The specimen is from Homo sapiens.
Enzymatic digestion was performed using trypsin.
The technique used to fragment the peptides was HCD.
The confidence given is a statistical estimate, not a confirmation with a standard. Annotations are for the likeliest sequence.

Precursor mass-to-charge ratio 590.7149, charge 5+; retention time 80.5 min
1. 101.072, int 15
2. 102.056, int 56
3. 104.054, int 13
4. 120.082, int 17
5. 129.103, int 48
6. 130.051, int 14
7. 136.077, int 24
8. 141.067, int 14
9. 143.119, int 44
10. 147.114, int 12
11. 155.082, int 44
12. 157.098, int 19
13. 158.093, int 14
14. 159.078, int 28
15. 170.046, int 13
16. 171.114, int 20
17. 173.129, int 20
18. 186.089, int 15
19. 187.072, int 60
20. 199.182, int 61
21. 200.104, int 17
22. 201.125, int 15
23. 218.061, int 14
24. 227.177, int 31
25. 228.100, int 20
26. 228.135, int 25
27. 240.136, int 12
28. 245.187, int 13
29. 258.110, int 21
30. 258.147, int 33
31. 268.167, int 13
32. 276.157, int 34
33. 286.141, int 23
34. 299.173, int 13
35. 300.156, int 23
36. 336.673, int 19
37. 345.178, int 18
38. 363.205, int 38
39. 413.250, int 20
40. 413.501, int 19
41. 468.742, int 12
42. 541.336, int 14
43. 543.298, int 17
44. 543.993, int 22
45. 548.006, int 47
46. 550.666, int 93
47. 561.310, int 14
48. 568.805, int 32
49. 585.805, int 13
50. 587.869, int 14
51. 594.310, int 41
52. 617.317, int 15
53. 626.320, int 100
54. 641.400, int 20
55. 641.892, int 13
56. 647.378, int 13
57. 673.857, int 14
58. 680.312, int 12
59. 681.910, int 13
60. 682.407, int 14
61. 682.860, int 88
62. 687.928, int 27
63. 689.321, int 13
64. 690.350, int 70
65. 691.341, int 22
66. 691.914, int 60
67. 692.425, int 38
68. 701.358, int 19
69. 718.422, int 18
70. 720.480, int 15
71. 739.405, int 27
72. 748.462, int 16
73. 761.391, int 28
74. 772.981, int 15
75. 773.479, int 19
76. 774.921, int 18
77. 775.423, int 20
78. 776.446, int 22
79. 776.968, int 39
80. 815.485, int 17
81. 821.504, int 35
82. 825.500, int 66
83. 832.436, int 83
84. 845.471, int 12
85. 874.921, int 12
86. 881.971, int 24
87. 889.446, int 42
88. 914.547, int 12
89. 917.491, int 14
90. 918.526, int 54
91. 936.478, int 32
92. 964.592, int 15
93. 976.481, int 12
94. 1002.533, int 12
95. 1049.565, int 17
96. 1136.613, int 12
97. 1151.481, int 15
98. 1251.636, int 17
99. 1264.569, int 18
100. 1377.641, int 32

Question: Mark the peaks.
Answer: 147.114: y1+ +K, 276.157: y2+ +E, 647.378: y5+ +KKD, 918.526: y8+ +SLA, 1049.565: y9+ +M, 1136.613: y10+ +S, 568.805: y10++, 1251.636: y11+ +D, 626.320: y11++, 682.860: y12++ +I, 739.405: y13++ +L, 774.921: y14++ +A, 832.436: y15++ +D, 881.971: y16++ +V, 917.491: y17++ +A, 363.205: b3+ +KYA, 561.310: b5+ +PT, 690.350: b6+ +E, 761.391: b7+ +A, 889.446: b8+ +Q, 1002.533: b9+ +L, 594.310: b11++ +NA, 701.358: b13++ +VD, 129.103: y1-H2O+, 258.147: y2-H2O+, 617.317: y11-H2O++, 673.857: y12-H2O++, 543.298: b5-H2O+, 336.673: b6-H2O++, 286.141: internal AVD, 299.173: internal LNA, 300.156: internal DAL, 101.072: imm Q, 102.056: imm E, 104.054: imm M, 136.077: imm Y, 775.423: y14++ iso1

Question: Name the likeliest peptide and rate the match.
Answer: KYAPTEAQLNAVDALIDSMSLAKKDEK [near certain]

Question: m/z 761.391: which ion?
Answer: The signal at m/z 761.391 corresponds to b7+, namely the first 7 residues (KYAPTEA), charge 1+.